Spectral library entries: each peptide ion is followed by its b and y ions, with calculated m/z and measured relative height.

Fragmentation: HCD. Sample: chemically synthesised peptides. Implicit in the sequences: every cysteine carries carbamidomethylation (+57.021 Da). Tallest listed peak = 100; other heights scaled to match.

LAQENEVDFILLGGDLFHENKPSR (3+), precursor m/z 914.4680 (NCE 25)
175.12 3 y1
185.13 44 b2
313.19 65 b3
359.20 19 y3
434.23 5 y7 2+
442.23 36 b4
487.30 4 y4
507.76 4 y8 2+
556.27 15 b5
564.30 6 y9 2+
601.34 8 y5
650.33 9 y11 2+
678.84 62 y12 2+
685.32 23 b6
730.38 5 y6
735.38 32 y13 2+
784.38 11 b7
791.92 60 y14 2+
848.46 49 y15 2+
867.44 9 y7
899.41 6 b8
922.00 37 y16 2+
979.51 100 y17 2+
1014.51 4 y8
1029.04 82 y18 2+
1046.48 4 b9
1093.57 38 y19 2+
1127.60 8 y9
1150.59 55 y20 2+
1159.56 6 b10
1215.11 62 y21 2+
1272.65 6 b11
1279.14 13 y22 2+
1299.64 6 y11
1314.66 6 y23 2+
1356.67 19 y12
1469.75 6 y13
1582.83 4 y14

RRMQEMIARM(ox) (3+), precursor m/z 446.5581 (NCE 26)
157.11 18 b2 2+
166.05 86 y1
286.66 13 b4 2+
319.16 10 y5 2+
322.15 10 y2
351.18 75 b5 2+
393.19 83 y3
416.70 37 b6 2+
473.24 55 b7 2+
506.28 100 y4
508.76 84 b8 2+
586.81 30 b9 2+
637.32 69 y5

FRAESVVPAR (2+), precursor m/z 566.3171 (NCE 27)
175.12 100 y1
304.18 26 b2
343.21 32 y3
375.21 5 b3
395.22 3 b7 2+
442.28 11 y4
492.78 6 y9 2+
504.26 26 b4
541.35 9 y5
628.38 56 y6
690.36 14 b6
757.42 12 y7
789.43 66 b7
828.46 69 y8
957.52 45 b9
984.56 24 y9

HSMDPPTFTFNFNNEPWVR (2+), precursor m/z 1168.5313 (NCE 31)
175.12 8 y1
225.10 37 b2
356.14 8 b3
471.17 100 b4
557.32 25 y4
568.22 2 b5
800.40 2 y6
913.39 1 b8
933.45 25 y15 2+
1061.52 5 y8
1161.50 6 b10
1175.56 4 y9
1322.63 2 y10
1423.68 4 y11

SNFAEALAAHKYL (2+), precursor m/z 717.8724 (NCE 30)
132.10 9 y1
202.08 100 b2
295.17 19 y2
349.15 56 b3
408.24 14 y7 2+
420.19 19 b4
423.26 21 y3
508.28 3 y9 2+
543.80 4 y10 2+
549.23 9 b5
560.32 22 y4
570.79 2 b11 2+
617.33 21 y11 2+
620.27 8 b6
631.36 15 y5
652.33 15 b12 2+
674.36 6 y12 2+
702.39 29 y6
733.35 5 b7
804.39 5 b8
815.48 20 y7
886.51 34 y8
1012.48 5 b10
1015.56 32 y9
1086.59 33 y10
1140.58 9 b11
1233.66 12 y11

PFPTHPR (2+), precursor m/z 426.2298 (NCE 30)
175.12 30 y1
245.13 15 b2
272.17 8 y2
304.17 30 y5 2+
409.23 9 y3
510.28 9 y4
607.33 100 y5
754.40 9 y6